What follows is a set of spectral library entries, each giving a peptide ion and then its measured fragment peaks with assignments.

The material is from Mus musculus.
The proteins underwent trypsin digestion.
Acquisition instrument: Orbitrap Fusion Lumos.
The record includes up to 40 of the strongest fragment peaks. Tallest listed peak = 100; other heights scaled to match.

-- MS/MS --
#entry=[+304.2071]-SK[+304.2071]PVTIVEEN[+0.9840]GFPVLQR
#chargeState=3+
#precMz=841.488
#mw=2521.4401
1. 110.071 | 5
2. 120.081 | 13 <imm. F>
3. 136.076 | 12
4. 158.092 | 5 <y1-NH3>
5. 169.133 | 4
6. 175.119 | 33 <y1>
7. 197.128 | 5
8. 230.170 | 10
9. 249.159 | 9
10. 305.214 | 9 <intact tag>
11. 323.225 | 5
12. 388.288 | 4
13. 421.255 | 30
14. 451.320 | 11
15. 536.282 | 15
16. 612.382 | 7 <y5>
17. 816.472 | 61 <y7>
18. 832.890 | 7
19. 885.492 | 4
20. 931.498 | 11 <y8>
21. 985.386 | 7
22. 1003.483 | 4
23. 1020.668 | 5 <b4>
24. 1048.505 | 5
25. 1056.511 | 4
26. 1060.540 | 5 <y9>
27. 1074.520 | 14
28. 1121.717 | 10 <b5>
29. 1146.505 | 31
30. 1148.447 | 4
31. 1189.563 | 5
32. 1190.552 | 6
33. 1234.800 | 5 <b6>
34. 1261.531 | 50
35. 1288.654 | 4 <y11>
36. 1388.605 | 4
37. 1408.606 | 4
38. 1479.672 | 11
39. 1681.780 | 100
40. 1698.900 | 4 <y15>
How sure: confident, 99%

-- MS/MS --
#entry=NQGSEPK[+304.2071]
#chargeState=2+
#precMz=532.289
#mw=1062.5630
1. 110.071 | 3
2. 115.050 | 6
3. 158.092 | 3
4. 175.119 | 6
5. 181.061 | 4
6. 184.072 | 5
7. 198.087 | 3
8. 199.071 | 4
9. 209.056 | 12
10. 224.066 | 3
11. 226.082 | 27 <b2-NH3>
12. 230.170 | 9
13. 238.082 | 3
14. 243.109 | 26 <b2>
15. 256.093 | 4
16. 265.093 | 5
17. 266.077 | 8
18. 274.690 | 13
19. 283.104 | 9 <b3-NH3>
20. 300.130 | 7 <b3>
21. 305.214 | 11 <intact tag>
22. 319.172 | 10
23. 325.114 | 6
24. 334.115 | 5
25. 335.099 | 7
26. 352.125 | 5
27. 367.125 | 3
28. 370.136 | 3 <b4-NH3>
29. 388.288 | 9
30. 394.136 | 3
31. 451.320 | 28 <y1>
32. 464.141 | 3
33. 477.263 | 4
34. 548.373 | 100 <y2>
35. 588.273 | 21
36. 659.405 | 9 <y3-H2O>
37. 677.415 | 3 <y3>
38. 764.447 | 4 <y4>
39. 821.468 | 13 <y5>
40. 908.406 | 3
How sure: confident, 99%

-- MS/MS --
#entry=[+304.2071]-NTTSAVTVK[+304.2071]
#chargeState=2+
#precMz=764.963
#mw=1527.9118
1. 175.119 | 10
2. 181.588 | 13
3. 201.124 | 9 <VT internal>
4. 230.170 | 77
5. 232.177 | 12
6. 248.194 | 9
7. 305.214 | 51 <intact tag>
8. 323.225 | 9
9. 388.287 | 9
10. 391.262 | 17 <a1>
11. 419.257 | 63 <b1>
12. 420.241 | 13
13. 442.230 | 9
14. 451.320 | 100 <y1>
15. 492.310 | 15 <a2>
16. 520.305 | 28 <b2>
17. 550.389 | 31 <y2>
18. 577.326 | 22
19. 603.343 | 9 <b3-H2O>
20. 621.352 | 37 <b3>
21. 651.436 | 59 <y3>
22. 680.389 | 10 <a4>
23. 690.373 | 18 <b4-H2O>
24. 708.384 | 74 <b4>
25. 750.503 | 26 <y4>
26. 751.426 | 33 <a5>
27. 761.410 | 23 <b5-H2O>
28. 779.421 | 81 <b5>
29. 821.541 | 16 <y5>
30. 850.493 | 13 <a6>
31. 878.490 | 65 <b6>
32. 908.574 | 15 <y6>
33. 935.511 | 14
34. 961.526 | 23 <b7-H2O>
35. 979.536 | 39 <b7>
36. 1009.622 | 9 <y7>
37. 1060.592 | 14 <b8-H2O>
38. 1109.459 | 24
39. 1224.712 | 8
40. 1372.795 | 98
How sure: confident, 99%

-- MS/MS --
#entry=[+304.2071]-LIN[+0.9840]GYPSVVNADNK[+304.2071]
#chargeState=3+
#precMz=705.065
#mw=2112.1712
1. 110.071 | 27
2. 120.081 | 24
3. 136.075 | 100 <imm. Y>
4. 167.081 | 21
5. 175.119 | 16
6. 230.170 | 31
7. 305.214 | 42 <intact tag>
8. 323.225 | 21
9. 388.288 | 29
10. 390.303 | 14 <a1>
11. 392.246 | 23
12. 418.298 | 51 <b1>
13. 451.320 | 82 <y1>
14. 475.321 | 14
15. 505.330 | 15
16. 508.341 | 37
17. 531.382 | 32 <b2>
18. 548.373 | 40
19. 565.363 | 26 <y2>
20. 619.373 | 24
21. 645.400 | 26
22. 646.408 | 34 <b3>
23. 665.342 | 21
24. 680.390 | 23 <y3>
25. 688.395 | 25
26. 703.430 | 59 <b4>
27. 736.361 | 22
28. 741.422 | 14
29. 751.426 | 17 <y4>
30. 764.411 | 15
31. 834.471 | 21
32. 838.498 | 31 <a5>
33. 846.464 | 39
34. 865.473 | 24 <y5>
35. 866.493 | 91 <b5>
36. 1032.567 | 24 <b7-H2O>
37. 1083.574 | 28
38. 1252.699 | 41
39. 1348.771 | 14
40. 1408.820 | 17
How sure: confident, 99%

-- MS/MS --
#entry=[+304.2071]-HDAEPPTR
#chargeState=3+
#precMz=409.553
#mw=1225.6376
1. 110.071 | 31 <imm. H>
2. 112.087 | 4 <imm. R-NH3>
3. 158.092 | 8 <y1-NH3>
4. 159.076 | 6
5. 171.113 | 5 <PT-CO internal>
6. 175.119 | 37 <y1>
7. 199.108 | 7 <PT internal>
8. 207.643 | 100
9. 221.640 | 73 <b1^2+>
10. 230.170 | 5
11. 243.161 | 11
12. 255.146 | 9
13. 259.140 | 6 <y2-NH3>
14. 305.214 | 25 <intact tag>
15. 312.167 | 4
16. 313.187 | 9
17. 314.171 | 4
18. 326.182 | 8
19. 356.193 | 16 <y3-NH3>
20. 373.219 | 35 <y3>
21. 392.247 | 4
22. 414.278 | 10 <a1>
23. 426.246 | 8
24. 442.273 | 22 <b1>
25. 451.320 | 6
26. 453.245 | 13 <y4-NH3>
27. 470.272 | 65 <y4>
28. 477.299 | 5
29. 529.305 | 6 <a2>
30. 557.300 | 86 <b2>
31. 581.304 | 5 <y5-H2O>
32. 582.331 | 5
33. 628.337 | 14 <b3>
34. 646.350 | 4
35. 660.362 | 11
36. 662.368 | 9
37. 663.374 | 24
38. 670.351 | 4 <y6>
39. 914.527 | 4
40. 916.531 | 5
How sure: confident, 99%